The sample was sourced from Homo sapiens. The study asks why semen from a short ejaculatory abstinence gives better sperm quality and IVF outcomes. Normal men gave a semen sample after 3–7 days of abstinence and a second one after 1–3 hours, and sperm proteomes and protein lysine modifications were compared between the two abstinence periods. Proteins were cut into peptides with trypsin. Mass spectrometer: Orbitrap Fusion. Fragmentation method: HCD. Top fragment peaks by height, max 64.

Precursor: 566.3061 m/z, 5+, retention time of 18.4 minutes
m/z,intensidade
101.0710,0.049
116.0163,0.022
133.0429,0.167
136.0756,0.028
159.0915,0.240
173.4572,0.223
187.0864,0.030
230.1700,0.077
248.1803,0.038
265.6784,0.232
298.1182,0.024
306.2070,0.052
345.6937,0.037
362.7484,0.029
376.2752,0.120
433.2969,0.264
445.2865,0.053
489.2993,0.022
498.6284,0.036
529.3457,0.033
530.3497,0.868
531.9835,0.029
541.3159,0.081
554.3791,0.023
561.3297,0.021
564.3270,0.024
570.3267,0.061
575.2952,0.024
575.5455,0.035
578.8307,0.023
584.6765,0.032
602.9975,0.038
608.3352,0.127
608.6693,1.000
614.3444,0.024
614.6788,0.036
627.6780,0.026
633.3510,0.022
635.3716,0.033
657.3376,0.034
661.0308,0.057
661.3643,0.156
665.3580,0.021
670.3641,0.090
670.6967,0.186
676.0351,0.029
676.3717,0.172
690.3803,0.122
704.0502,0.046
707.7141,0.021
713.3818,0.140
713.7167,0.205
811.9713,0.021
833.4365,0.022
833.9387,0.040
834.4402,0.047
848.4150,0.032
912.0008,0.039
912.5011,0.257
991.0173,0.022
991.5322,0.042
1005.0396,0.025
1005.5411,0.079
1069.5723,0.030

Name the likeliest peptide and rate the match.
[+229.1629]-YK[+229.1629]K[+229.1629]PEC[+57.0215]QSDWQC[+57.0215]PGK[+229.1629]
P(correct): 99%
Runners-up: none

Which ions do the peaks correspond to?
101.07 imm Q; 133.04 imm C(cam); 136.08 imm Y; 159.09 imm W; 230.17 cleaved tag; 265.68 y3++; 345.69 y4++; 376.28 y1; 433.30 y2; 445.29 b5+++; 498.63 b6+++; 530.35 y3; 541.32 b7+++; 554.38 b3++; 570.33 b8+++; 608.67 b9+++; 670.70 b10+++; 690.38 y4; 713.38 b11+++; 713.72 b11+++ isotope; 912.50 b9++; 1005.54 b10++; 1069.57 b11++